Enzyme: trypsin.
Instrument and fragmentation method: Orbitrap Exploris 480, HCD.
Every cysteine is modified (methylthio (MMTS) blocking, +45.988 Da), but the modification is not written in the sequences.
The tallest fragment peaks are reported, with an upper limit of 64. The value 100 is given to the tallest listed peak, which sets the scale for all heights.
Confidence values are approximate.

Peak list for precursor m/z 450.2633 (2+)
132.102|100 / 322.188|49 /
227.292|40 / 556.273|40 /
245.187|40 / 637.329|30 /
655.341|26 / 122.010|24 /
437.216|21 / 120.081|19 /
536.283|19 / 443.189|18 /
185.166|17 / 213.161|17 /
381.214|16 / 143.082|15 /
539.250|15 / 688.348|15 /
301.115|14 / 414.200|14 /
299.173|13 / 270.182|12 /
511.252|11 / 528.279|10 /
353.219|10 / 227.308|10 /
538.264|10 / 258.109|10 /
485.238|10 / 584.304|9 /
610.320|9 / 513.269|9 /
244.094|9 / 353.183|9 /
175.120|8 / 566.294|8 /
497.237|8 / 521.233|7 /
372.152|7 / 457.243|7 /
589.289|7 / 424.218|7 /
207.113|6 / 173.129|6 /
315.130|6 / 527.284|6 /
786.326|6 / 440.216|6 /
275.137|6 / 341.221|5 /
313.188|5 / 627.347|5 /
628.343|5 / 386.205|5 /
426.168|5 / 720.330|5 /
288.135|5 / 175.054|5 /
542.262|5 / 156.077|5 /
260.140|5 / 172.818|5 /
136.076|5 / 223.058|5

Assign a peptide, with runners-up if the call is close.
{"AADQGLVIL": "99%"}

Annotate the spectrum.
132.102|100 y1 / 322.188|49 ? /
227.292|40 ? / 556.273|40 b6 /
245.187|40 y2 / 637.329|30 b7-H2O /
655.341|26 b7 / 122.010|24 ? /
437.216|21 ? / 120.081|19 ? /
536.283|19 ? / 443.189|18 b5 /
185.166|17 ? / 213.161|17 ? /
381.214|16 ? / 143.082|15 b2 /
539.250|15 b6-NH3 / 688.348|15 ? /
301.115|14 int. DQG / 414.200|14 int. DQGL /
299.173|13 int. QGL / 270.182|12 int. GLV /
511.252|11 ? / 528.279|10 a6 /
353.219|10 ? / 227.308|10 ? /
538.264|10 b6-H2O / 258.109|10 b3 /
485.238|10 ? / 584.304|9 ? /
610.320|9 ? / 513.269|9 ? /
244.094|9 ? / 353.183|9 ? /
175.120|8 ? / 566.294|8 ? /
497.237|8 ? / 521.233|7 ? /
372.152|7 int. ADQG / 457.243|7 ? /
589.289|7 ? / 424.218|7 ? /
207.113|6 ? / 173.129|6 ? /
315.130|6 int. ADQ / 527.284|6 ? /
786.326|6 ? / 440.216|6 ? /
275.137|6 ? / 341.221|5 ? /
313.188|5 ? / 627.347|5 a7 /
628.343|5 ? / 386.205|5 ? /
426.168|5 ? / 720.330|5 ? /
288.135|5 ? / 175.054|5 ? /
542.262|5 ? / 156.077|5 ? /
260.140|5 ? / 172.818|5 ? /
136.076|5 ? / 223.058|5 ?